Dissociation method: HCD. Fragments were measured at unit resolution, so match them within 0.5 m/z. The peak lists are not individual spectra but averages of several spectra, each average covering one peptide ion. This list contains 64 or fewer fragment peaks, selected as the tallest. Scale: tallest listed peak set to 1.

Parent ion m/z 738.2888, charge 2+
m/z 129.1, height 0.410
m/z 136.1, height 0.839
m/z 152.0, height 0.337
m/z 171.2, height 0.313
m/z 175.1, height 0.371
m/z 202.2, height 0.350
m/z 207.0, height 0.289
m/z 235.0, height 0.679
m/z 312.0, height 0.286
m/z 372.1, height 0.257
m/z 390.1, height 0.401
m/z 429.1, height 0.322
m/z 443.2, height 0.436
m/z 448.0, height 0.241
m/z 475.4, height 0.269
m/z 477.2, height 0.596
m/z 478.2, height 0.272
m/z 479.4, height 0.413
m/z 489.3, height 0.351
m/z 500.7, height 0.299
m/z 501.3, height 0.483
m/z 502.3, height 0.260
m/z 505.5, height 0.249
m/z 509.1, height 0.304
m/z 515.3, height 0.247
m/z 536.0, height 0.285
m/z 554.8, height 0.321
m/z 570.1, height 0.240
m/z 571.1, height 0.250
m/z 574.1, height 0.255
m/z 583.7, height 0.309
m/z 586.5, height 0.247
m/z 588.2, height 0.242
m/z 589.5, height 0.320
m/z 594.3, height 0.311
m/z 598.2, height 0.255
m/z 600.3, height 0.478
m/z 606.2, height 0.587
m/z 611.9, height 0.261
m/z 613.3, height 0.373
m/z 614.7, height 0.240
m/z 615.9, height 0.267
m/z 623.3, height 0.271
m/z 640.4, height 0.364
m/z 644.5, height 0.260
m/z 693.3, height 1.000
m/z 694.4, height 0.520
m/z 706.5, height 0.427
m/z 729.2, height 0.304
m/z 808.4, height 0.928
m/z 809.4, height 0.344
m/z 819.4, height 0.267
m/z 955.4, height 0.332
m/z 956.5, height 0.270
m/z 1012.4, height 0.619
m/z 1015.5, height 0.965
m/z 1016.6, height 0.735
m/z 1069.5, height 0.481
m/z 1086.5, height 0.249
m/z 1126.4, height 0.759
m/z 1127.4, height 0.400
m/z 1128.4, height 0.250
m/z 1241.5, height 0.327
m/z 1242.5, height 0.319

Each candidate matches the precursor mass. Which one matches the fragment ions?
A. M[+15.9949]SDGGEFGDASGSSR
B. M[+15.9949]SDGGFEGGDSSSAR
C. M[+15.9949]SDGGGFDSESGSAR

C, i.e. M[+15.9949]SDGGGFDSESGSAR.

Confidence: 99%
Peak annotations: 175.1 y1; 390.1 y4; 477.2 y5; 606.2 y6; 693.3 y7; 808.4 y8; 955.4 y9; 1012.4 y10; 1069.5 y11; 1126.4 y12; 1241.5 y13; 235.0 b2; 372.1 y4-H2O; 588.2 y6-H2O; 207.0 a2; 729.2 parent-H2O++; 694.4 y7 iso1; 809.4 y8 iso1; 1127.4 y12 iso1; 1242.5 y13 iso1